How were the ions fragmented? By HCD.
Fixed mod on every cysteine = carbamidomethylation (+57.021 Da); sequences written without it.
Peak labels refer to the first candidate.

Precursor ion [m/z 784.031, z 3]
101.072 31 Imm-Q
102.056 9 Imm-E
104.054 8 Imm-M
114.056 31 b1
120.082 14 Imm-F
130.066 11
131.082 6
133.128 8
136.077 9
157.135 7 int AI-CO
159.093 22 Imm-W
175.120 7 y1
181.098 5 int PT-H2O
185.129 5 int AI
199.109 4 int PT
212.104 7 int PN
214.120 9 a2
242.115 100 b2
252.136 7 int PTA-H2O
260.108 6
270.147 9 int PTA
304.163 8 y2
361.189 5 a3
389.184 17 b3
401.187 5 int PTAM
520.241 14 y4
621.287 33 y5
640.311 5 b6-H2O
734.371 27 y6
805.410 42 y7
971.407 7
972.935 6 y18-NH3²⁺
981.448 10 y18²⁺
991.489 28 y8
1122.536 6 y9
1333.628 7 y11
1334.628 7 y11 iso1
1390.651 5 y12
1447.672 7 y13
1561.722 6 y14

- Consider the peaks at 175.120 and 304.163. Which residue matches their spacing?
  With a residue mass of 129.043, glutamate (E) matches the gap of 129.043.

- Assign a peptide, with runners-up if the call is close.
  [+42.0106]-AQFPTAMNGGPNMWAITSEER
Confidence in the match: 0.99
Close rivals: none